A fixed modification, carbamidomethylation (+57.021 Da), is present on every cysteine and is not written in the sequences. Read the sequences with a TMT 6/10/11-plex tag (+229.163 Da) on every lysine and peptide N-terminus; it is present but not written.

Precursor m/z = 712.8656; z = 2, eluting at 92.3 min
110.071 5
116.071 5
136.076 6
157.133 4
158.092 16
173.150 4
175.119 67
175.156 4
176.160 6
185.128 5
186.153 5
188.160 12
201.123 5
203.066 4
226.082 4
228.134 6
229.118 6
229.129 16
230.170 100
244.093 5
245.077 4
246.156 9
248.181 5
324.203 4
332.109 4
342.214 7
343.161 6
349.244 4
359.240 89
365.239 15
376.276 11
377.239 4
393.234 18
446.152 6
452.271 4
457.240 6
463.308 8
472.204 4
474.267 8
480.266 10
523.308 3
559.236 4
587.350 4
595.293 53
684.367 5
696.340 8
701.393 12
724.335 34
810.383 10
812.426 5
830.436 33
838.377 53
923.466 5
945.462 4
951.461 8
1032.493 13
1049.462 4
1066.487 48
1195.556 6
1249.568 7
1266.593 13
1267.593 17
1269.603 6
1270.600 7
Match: YSDENLDLAR, 0.99
Elemental formula: C58[13C]4H98N15[15N]O22
Calculated monoisotopic mass: 1423.7146 Da
Share of listed intensity explained: 84%
Bonds covered: 9 of 9
From protein: Lon protease homolog, mitochondrial (LONP1, A0A8D1J7Z7)
Organism: Sus scrofa
Measured neutral mass: 1423.717 Da
Order not shown by the fragments: none
Labelled peaks: tag ion (230.170) | y3 (359.240) | y1 (175.119) | b5 (838.377) | b3 (595.293) | b7 (1066.487) | b4 (724.335) | y7 (830.436) | b1 (393.234) | y2-NH3 (229.129) | y1-NH3 (158.092) | a1 (365.239) | y9 (1032.493) | y6 (701.393) | a5 (810.383) | b2 (480.266) | y2 (246.156) | y4 (474.267) | a4 (696.340) | b6 (951.461) | y3-NH3 (342.214) | immonium Y (136.076) | y4-NH3 (457.240) | LD internal (229.118) | NLD internal (343.161) | NL internal (228.134) | SDEN internal (446.152) | y7-H2O (812.426) | y6-NH3 (684.367) | a6 (923.466) | LD-CO internal (201.123) | LA internal (185.128) | EN internal (244.093) | b7-NH3 (1049.462) | y5 (587.350) | SDE internal (332.109) | LA-CO internal (157.133) | EN-H2O internal (226.082) | a2 (452.271) | DE internal (245.077) | y8 (945.462) | SD internal (203.066) | DENL internal (472.204)

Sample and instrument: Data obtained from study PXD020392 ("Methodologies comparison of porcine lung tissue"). The biological material was derived from Sus scrofa domesticus. Experimental condition: material: lung tissue; tmt mix: control and hydrogen sulfide inhalation lung samples; fraction: fraction 4. Proteins were subjected to digestion with trypsin. Spectra were acquired by HCD fragmentation; the instrument was Orbitrap Fusion Lumos.